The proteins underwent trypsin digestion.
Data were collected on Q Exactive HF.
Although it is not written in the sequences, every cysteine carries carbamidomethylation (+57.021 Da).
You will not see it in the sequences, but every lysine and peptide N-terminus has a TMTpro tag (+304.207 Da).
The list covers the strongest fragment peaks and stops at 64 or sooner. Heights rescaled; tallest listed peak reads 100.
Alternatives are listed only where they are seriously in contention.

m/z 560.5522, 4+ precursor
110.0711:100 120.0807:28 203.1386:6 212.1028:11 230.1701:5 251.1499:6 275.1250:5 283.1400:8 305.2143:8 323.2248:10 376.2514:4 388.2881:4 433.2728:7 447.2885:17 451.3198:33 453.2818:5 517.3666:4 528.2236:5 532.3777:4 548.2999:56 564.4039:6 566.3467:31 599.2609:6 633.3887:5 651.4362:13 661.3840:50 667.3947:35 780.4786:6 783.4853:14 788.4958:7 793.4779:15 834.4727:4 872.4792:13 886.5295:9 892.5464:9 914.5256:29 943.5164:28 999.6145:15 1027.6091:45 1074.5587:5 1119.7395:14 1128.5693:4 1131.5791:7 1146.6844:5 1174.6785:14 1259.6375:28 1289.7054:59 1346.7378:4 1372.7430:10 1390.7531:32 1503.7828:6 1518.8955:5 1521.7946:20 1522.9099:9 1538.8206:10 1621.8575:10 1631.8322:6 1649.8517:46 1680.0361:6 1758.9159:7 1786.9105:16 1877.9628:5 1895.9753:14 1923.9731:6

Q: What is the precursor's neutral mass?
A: The expression (m/z − 1.00728) × 4 evaluates to 2238.180 Da.

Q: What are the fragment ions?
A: 548.2999 b2, 661.3840 b3, 667.3947 y3, 451.3198 y1, 566.3467 y2, 943.5164 b6, 1259.6375 b9, 872.4792 b5, 283.1400 internal-PNA, 305.2143 cleaved tag, 433.2728 b1, 780.4786 y4, 599.2609 internal-PNAMNA, 633.3887 a3, 1074.5587 b7, 528.2236 internal-PNAMN

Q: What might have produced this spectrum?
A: QDLPNAMNAAEITDK, probability 99%

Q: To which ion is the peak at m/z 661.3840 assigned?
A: The peak at m/z 661.3840 is assigned to b3, which represents the first 3 residues (QDL), charge 1+.